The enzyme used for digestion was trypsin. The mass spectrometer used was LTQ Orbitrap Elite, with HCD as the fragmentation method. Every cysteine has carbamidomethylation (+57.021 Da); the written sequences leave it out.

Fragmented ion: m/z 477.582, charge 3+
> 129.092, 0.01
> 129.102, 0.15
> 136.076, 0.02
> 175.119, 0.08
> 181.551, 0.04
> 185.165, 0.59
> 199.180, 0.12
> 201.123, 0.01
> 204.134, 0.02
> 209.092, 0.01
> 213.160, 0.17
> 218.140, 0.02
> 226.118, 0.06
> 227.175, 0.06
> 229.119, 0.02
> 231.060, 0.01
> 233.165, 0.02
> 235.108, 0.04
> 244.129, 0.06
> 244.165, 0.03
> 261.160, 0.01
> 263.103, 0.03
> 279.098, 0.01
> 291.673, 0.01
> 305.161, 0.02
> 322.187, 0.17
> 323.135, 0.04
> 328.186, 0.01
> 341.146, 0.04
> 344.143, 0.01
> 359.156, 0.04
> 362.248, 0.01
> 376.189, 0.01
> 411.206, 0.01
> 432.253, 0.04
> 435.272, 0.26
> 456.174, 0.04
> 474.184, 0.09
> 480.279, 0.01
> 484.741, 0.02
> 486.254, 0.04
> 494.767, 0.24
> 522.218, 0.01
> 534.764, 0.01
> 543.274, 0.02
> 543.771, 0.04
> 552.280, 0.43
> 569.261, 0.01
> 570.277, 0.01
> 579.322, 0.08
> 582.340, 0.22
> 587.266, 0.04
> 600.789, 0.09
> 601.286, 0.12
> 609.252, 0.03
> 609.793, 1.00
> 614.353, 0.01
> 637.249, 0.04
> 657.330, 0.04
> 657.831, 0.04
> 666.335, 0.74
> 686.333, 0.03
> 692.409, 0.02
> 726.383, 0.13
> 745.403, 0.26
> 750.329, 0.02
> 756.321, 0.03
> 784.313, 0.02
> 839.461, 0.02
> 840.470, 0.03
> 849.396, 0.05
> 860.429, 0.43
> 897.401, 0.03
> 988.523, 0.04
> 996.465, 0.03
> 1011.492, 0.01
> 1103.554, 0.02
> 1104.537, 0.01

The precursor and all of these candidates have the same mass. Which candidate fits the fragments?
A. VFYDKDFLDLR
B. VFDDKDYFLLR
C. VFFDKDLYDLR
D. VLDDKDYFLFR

D fits best.

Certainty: high
Fragment annotation:
imm. Y	136.076
y1	175.119
a2	185.165
internal LD-CO	201.123
b2	213.160
y3 2+	218.140
internal LD	229.119
internal DD	231.060
internal FL-CO	233.165
internal DK	244.129
internal FL	261.160
internal DY	279.098
y4 2+	291.673
y2-NH3	305.161
y2	322.187
b3	328.186
internal LDD	344.143
internal DDK	359.156
y3	435.272
internal DDKD	474.184
y7-NH3 2+	486.254
y7 2+	494.767
internal DKDY	522.218
y8-H2O 2+	543.274
y8-NH3 2+	543.771
y8 2+	552.280
y4	582.340
y9-H2O 2+	600.789
y9-NH3 2+	601.286
y9 2+	609.793
y10-H2O 2+	657.330
y10-H2O 2+ iso1	657.831
y10 2+	666.335
b6	686.333
y5	745.403
b7	849.396
y6	860.429
y7	988.523
b8	996.465
y8	1103.554